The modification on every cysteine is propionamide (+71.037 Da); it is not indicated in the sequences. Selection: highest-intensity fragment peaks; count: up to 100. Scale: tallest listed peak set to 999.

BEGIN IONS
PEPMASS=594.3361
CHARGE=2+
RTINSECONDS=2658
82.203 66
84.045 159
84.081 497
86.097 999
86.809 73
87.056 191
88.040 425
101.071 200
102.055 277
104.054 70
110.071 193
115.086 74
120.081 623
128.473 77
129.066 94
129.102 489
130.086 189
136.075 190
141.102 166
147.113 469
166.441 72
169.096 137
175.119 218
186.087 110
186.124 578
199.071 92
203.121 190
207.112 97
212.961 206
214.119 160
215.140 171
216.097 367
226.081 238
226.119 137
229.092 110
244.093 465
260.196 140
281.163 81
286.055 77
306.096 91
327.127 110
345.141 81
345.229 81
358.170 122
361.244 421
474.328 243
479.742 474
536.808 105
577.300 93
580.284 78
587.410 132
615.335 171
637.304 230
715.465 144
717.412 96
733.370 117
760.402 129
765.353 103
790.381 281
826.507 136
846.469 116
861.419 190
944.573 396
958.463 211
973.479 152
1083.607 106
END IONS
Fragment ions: imm. L/I at 86.097, imm. K-NH3 at 84.081, y1-H2O at 129.102, y1 at 147.113, b2 at 244.093, y3 at 361.244, y8 at 944.573, a2 at 216.097, imm. E at 102.055, y4 at 474.328, b2-H2O at 226.081, imm. Q at 101.071, a1 at 87.056, y1-NH3 at 130.086, imm. E-H2O at 84.045, y6 at 715.465, y2 at 260.196, y7-NH3 at 826.507, y5 at 587.410, internal-TQQ at 358.170, b3-H2O at 327.127, b3 at 345.141
Putative IDs:
1. NETQQIITLK (very high)
Chemical formula: C51H90N14O18; Protein's organism: Bos taurus; Precursor neutral mass: 1186.658 Da

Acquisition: Organism of origin: Bos taurus. Conditions of this sample: strain: German Holstein; material: kidney cortex and medulla; medium: total mixed ration, 15% crude protein. Proteolysis: trypsin. Source instrument: Q Exactive HF.